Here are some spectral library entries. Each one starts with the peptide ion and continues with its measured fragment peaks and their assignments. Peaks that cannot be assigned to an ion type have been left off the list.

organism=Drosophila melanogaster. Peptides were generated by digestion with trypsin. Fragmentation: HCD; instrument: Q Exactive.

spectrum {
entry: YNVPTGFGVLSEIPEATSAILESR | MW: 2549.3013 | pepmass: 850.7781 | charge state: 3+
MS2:
peak 102.055 7 imm. E,
peak 120.081 11 imm. F,
peak 136.076 23 imm. Y,
peak 175.119 6 y1,
peak 183.113 4 internal LS-H2O,
peak 197.128 3 internal VP,
peak 199.071 6 internal SE-H2O,
peak 199.108 17 internal PT,
peak 201.123 4 internal LS,
peak 217.082 5 internal SE,
peak 227.102 29 internal PE,
peak 261.086 6 b2-NH3,
peak 262.151 19 y2,
peak 278.113 53 b2,
peak 298.139 17 internal PEA,
peak 312.155 4 internal LSE-H2O,
peak 330.164 5 internal LSE,
peak 377.181 13 b3,
peak 391.194 7 y3,
peak 399.188 6 internal PEAT,
peak 504.278 12 y4,
peak 557.253 3 internal PEATSA,
peak 559.290 14 internal PTGFGV,
peak 578.304 8 y11-H2O^2,
peak 587.309 23 y11^2,
peak 617.360 14 y5,
peak 688.401 12 y6,
peak 775.430 20 y7,
peak 779.369 5 b7,
peak 836.399 5 b8,
peak 876.479 22 y8,
peak 918.428 4 b9-NH3,
peak 935.463 11 b9,
peak 947.514 27 y9,
peak 1031.517 3 b10-NH3,
peak 1076.559 14 y10,
peak 1155.599 7 y11-H2O,
peak 1173.610 100 y11,
peak 1264.622 7 b12,
peak 1286.681 4 y12,
peak 1377.688 4 b13
}
Certainty: very high

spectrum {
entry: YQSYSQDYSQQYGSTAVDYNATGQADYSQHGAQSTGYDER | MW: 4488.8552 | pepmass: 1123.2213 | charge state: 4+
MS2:
peak 101.071 17 imm. Q,
peak 136.076 100 imm. Y,
peak 173.092 6 internal TA,
peak 175.119 14 y1,
peak 216.098 17 internal QS,
peak 223.108 5 internal SY-CO,
peak 251.102 16 internal SY,
peak 257.124 7 internal QQ,
peak 264.133 5 a2,
peak 275.102 12 b2-NH3,
peak 278.113 6 internal YN,
peak 279.096 6 internal DY,
peak 292.129 43 b2,
peak 304.161 65 y2,
peak 331.124 7 internal SQD,
peak 344.156 8 internal SQQ,
peak 361.150 16 b3-H2O,
peak 379.161 19 b3,
peak 464.176 5 internal DYNA,
peak 494.187 8 internal YSQD,
peak 524.213 9 b4-H2O,
peak 542.227 6 b4,
peak 629.257 6 b5,
peak 639.273 11 y5,
peak 740.313 13 y6,
peak 757.314 7 b6,
peak 799.838 10 y14^2,
peak 827.352 18 y7,
peak 857.357 7 y15^2,
peak 872.340 14 b7,
peak 892.871 8 y16^2,
peak 893.375 10 y16^2+i,
peak 955.406 11 y8,
peak 985.416 19 y18^2,
peak 1017.401 5 b8-H2O,
peak 1026.446 8 y9,
peak 1035.409 9 b8,
peak 1035.942 26 y19^2,
peak 1071.457 17 y20^2,
peak 1083.468 34 y10,
peak 1128.477 17 y21^2,
peak 1201.496 5 y22-NH3^2,
peak 1210.015 19 y22^2,
peak 1220.527 20 y11,
peak 1250.498 8 b10,
peak 1259.012 8 y23-NH3^2,
peak 1267.532 26 y23^2,
peak 1308.548 6 y24-NH3^2,
peak 1317.067 14 y24^2,
peak 1317.563 24 y24^2+i,
peak 1352.586 9 y25^2,
peak 1378.552 9 b11,
peak 1435.626 10 y13,
peak 1475.126 7 y28^2,
peak 1598.689 8 y14
}
Certainty: very high

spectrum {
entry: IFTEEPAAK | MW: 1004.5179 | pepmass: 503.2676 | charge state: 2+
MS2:
peak 102.055 7 imm. E,
peak 120.081 100 imm. F,
peak 129.102 31 y1-H2O,
peak 130.086 12 y1-NH3,
peak 141.102 6 internal PA-CO,
peak 147.113 19 y1,
peak 169.097 10 internal PA,
peak 200.139 11 y2-H2O,
peak 201.123 5 y2-NH3,
peak 203.102 8 internal TE-CO,
peak 218.151 11 y2,
peak 231.097 14 internal TE,
peak 233.165 69 a2,
peak 240.134 17 internal PAA,
peak 261.159 16 b2,
peak 360.142 7 internal TEE,
peak 386.239 80 y4,
peak 437.722 9 y8-H2O^2,
peak 497.271 11 y5-H2O,
peak 515.283 14 y5,
peak 644.323 13 y6,
peak 745.371 67 y7,
peak 874.434 11 y8-H2O,
peak 875.418 6 y8-NH3,
peak 892.440 23 y8
}
Certainty: very high

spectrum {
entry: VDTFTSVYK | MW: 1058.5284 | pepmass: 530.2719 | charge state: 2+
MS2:
peak 120.081 38 imm. F,
peak 129.102 33 y1-H2O,
peak 130.086 21 y1-NH3,
peak 136.075 31 imm. Y,
peak 147.113 38 y1,
peak 171.076 8 internal TS-H2O,
peak 187.108 100 a2,
peak 189.087 8 internal TS,
peak 215.102 82 b2,
peak 217.081 13 internal DT,
peak 221.128 40 internal TF-CO,
peak 231.113 7 internal TF-H2O,
peak 249.123 23 internal TF,
peak 288.156 12 a3,
peak 292.165 10 y2-H2O,
peak 298.139 15 b3-H2O,
peak 310.176 79 y2,
peak 316.151 11 b3,
peak 332.159 6 internal TFT-H2O,
peak 350.170 11 internal TFT,
peak 409.245 16 y3,
peak 414.216 5 y7-H2O^2,
peak 437.203 4 internal TFTS,
peak 465.198 7 internal DTFT,
peak 471.731 12 y8-H2O^2,
peak 496.276 32 y4,
peak 597.325 63 y5,
peak 633.288 17 b6-H2O,
peak 744.392 31 y6,
peak 827.429 5 y7-H2O,
peak 845.440 68 y7,
peak 942.458 24 y8-H2O,
peak 960.465 46 y8
}
Certainty: very high

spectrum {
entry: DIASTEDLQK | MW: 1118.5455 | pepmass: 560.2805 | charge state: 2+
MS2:
peak 101.071 8 imm. Q,
peak 102.055 6 imm. E,
peak 129.102 25 y1-H2O,
peak 130.086 9 y1-NH3,
peak 147.113 19 y1,
peak 201.123 100 a2,
peak 229.118 28 b2,
peak 258.144 7 y2-NH3,
peak 275.172 5 y2,
peak 300.155 3 b3,
peak 388.256 5 y3,
peak 433.155 3 internal STED,
peak 503.283 5 y4,
peak 632.334 3 y5,
peak 733.376 6 y6,
peak 820.402 11 y7,
peak 873.438 3 y8-H2O,
peak 891.442 23 y8
}
Certainty: very high